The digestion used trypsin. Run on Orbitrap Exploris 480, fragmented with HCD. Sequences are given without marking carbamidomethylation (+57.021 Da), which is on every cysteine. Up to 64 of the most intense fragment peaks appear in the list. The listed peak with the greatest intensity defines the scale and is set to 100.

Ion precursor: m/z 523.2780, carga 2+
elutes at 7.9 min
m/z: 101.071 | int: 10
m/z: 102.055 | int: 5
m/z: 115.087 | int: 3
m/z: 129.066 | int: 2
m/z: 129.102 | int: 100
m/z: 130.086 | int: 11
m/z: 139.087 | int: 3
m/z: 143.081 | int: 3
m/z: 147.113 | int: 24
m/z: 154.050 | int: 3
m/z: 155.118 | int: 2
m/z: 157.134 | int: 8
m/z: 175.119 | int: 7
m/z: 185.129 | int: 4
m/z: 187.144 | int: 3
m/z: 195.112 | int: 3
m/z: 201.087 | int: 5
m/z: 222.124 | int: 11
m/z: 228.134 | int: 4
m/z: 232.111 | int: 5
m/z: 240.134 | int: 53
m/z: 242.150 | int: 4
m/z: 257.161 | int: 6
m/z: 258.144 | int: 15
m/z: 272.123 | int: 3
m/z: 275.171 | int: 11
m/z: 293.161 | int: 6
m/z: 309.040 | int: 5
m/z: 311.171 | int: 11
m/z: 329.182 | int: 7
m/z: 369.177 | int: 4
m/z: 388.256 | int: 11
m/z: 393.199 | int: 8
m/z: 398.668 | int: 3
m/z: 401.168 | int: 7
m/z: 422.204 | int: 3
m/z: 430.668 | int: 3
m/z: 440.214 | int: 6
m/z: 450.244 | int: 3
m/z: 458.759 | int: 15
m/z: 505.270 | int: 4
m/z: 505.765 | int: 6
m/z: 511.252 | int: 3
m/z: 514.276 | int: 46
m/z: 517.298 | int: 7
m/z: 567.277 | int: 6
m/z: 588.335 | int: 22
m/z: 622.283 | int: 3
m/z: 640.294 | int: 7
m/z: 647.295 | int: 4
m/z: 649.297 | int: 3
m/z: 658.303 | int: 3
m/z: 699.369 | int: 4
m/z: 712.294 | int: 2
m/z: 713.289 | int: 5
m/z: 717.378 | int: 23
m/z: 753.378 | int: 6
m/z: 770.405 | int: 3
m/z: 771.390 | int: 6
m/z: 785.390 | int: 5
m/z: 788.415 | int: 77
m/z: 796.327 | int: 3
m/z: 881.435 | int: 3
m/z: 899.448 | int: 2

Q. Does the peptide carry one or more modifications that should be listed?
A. No.

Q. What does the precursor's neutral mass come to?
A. 1044.541 Da, calculated as (m/z − 1.00728) × 2.

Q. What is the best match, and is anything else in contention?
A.
1. EKAEAELQK (very high)

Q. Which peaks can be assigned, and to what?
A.
mz,ion
101.071,immonium Q
102.055,a1+
129.102,y1-H2O+
130.086,y1-NH3+
147.113,y1+
201.087,int(AE)
240.134,b2-H2O+
242.150,int(LQ)
257.161,y2-H2O+
258.144,b2+
272.123,int(AEA)
275.171,y2+
311.171,b3-H2O+
329.182,b3+
388.256,y3+
401.168,int(AEAE)
440.214,b4-H2O+
450.244,y8-NH3++
458.759,y8++
511.252,b5-H2O+
514.276,precursor-H2O++
517.298,y4+
588.335,y5+
640.294,b6-H2O+
658.303,b6+
699.369,y6-H2O+
717.378,y6+
753.378,b7-H2O+
770.405,y7-H2O+
771.390,b7+
788.415,y7+
881.435,b8-H2O+
899.448,b8+

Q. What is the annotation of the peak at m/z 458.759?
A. The peak at m/z 458.759 belongs to y8++, i.e. the last 8 residues (KAEAELQK), charge 2+.

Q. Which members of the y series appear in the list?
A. y1, y2, y3, y4, y5, y6, y7 and y8.

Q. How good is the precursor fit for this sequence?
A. Error -3.5 ppm vs. calculated m/z 523.2798.

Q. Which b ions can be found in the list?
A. b2, b3, b6, b7 and b8.